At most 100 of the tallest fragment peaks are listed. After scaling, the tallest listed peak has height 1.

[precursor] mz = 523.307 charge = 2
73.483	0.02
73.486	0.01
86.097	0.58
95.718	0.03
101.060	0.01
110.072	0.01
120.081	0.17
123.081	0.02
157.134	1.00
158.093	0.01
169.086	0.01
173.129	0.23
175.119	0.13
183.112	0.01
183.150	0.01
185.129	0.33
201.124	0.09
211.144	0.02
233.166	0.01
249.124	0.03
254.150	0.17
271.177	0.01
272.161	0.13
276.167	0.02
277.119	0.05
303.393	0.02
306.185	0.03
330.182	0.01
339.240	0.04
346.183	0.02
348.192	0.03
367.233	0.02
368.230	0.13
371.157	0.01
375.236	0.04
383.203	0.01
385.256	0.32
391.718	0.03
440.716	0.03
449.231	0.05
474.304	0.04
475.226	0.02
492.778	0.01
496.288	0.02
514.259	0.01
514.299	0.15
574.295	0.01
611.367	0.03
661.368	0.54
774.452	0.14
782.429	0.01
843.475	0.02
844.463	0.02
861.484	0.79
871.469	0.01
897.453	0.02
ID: AISLFEPLR, probability 0.99
Modified residues: none
Explained intensity: 81%
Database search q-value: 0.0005
Protein's organism: Methanococcus maripaludis
Observed mass: 1044.599 Da
Order taken from the database: A1-I2, L4-F5, P7-L8
Matched peaks: 157.134 is a2, 861.484 is y7, 86.097 is Imm-L/I, 185.129 is b2, 385.256 is y3, 173.129 is internal IS-CO, 254.150 is b3-H2O, 120.081 is Imm-F, 514.299 is y4, 774.452 is y6, 175.119 is y1, 368.230 is y3-NH3, 272.161 is b3, 201.124 is internal IS, 277.119 is internal FE, 249.124 is internal FE-CO, 348.192 is internal SLF, 367.233 is b4-H2O, 843.475 is y7-H2O, 211.144 is internal PL, 496.288 is y4-H2O, 844.463 is y7-NH3, 183.150 is internal PL-CO, 158.093 is y1-NH3, 183.112 is internal IS-H2O, 330.182 is internal SLF-H2O, 271.177 is y2-NH3

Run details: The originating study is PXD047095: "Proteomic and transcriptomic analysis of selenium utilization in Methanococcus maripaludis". The sample under study is from Methanococcus maripaludis. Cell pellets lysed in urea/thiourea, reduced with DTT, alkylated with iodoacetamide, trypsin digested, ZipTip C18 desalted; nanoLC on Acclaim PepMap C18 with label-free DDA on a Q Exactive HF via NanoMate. Proteins were subjected to digestion with trypsin. These are HCD spectra.